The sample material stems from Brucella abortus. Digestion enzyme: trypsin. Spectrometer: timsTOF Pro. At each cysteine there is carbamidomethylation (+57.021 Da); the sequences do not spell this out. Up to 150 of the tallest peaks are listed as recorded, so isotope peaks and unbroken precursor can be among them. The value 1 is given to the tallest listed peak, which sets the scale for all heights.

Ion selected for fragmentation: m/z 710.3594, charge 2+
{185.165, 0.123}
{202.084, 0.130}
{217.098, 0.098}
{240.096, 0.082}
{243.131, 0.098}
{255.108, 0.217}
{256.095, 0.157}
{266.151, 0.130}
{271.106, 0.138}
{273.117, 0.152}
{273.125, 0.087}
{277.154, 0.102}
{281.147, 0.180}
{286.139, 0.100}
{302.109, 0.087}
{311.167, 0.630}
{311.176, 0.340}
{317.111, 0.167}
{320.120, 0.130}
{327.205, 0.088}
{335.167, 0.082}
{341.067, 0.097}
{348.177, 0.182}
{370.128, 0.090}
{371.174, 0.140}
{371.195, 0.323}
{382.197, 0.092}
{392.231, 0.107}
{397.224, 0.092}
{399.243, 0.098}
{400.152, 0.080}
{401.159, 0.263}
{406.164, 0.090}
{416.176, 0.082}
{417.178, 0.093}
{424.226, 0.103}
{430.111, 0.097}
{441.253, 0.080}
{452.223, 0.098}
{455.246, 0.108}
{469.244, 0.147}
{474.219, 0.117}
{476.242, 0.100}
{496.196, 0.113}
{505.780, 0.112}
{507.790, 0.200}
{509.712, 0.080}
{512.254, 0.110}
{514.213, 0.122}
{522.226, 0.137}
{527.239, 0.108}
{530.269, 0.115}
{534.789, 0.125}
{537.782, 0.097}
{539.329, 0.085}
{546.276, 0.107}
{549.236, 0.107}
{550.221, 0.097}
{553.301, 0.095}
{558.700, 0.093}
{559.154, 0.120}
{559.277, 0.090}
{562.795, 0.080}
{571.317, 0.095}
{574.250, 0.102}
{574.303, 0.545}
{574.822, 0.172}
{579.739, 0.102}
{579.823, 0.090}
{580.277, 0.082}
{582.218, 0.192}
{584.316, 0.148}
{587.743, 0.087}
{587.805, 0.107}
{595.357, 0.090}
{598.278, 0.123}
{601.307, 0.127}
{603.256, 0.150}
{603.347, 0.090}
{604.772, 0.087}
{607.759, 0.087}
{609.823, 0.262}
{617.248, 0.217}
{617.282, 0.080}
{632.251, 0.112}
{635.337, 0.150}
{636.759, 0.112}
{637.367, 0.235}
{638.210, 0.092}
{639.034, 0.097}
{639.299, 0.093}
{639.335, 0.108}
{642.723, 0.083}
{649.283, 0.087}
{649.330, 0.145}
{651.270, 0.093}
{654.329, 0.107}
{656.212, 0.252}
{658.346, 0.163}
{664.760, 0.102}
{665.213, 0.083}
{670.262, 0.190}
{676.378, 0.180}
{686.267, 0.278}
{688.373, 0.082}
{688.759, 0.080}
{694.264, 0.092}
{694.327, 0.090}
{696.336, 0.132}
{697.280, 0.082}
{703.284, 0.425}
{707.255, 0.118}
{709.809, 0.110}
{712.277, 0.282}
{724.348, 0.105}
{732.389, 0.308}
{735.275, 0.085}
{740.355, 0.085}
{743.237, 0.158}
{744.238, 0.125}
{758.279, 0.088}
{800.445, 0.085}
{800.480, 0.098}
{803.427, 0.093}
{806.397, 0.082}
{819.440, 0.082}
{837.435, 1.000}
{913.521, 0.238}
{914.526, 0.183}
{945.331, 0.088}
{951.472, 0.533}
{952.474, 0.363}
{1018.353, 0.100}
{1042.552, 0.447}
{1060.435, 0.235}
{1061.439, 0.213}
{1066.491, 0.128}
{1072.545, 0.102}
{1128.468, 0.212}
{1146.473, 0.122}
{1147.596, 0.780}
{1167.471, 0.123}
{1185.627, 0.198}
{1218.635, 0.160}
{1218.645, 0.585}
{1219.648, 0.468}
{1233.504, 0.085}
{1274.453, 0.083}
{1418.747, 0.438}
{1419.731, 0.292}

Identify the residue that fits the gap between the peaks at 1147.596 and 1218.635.
A difference of 71.039 is observed; it matches alanine (A), residue mass 71.037.

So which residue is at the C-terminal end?
It is serine (S).

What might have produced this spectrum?
NSAPVNPTKYLES
P(correct): 99%
Alternatives: none in contention

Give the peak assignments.
202.084 -> b(2), 255.108 -> b(3)-18, 256.095 -> b(3)-17, 273.117 -> b(3), 327.205 -> int PTK, 348.177 -> y(3), 455.246 -> b(9)^2, 469.244 -> b(5), 476.242 -> y(8)^2, 574.303 -> y(10)^2, 584.316 -> b(11)-18^2, 601.307 -> y(11)-17^2, 603.347 -> int PTKYL, 609.823 -> y(11)^2, 637.367 -> int PVNPTK, 639.335 -> y(5), 649.330 -> b(12)-17^2, 732.389 -> int PTKYLE, 837.435 -> y(7), 951.472 -> y(8), 952.474 -> y(8) iso1, 1072.545 -> b(10), 1147.596 -> y(10), 1185.627 -> b(11), 1218.635 -> y(11)

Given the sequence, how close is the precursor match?
Compared with the calculated m/z (710.3594), the error amounts to +0.1 ppm.

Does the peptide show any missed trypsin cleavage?
1 missed, following K9.

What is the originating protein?
Peptidase, M23/M37 family (BruAb1_0900, Q57DL9), residues 415 to 427.

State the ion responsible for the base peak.
What appears at m/z 837.435 is y(7), namely the last 7 residues (PTKYLES), charge 1+.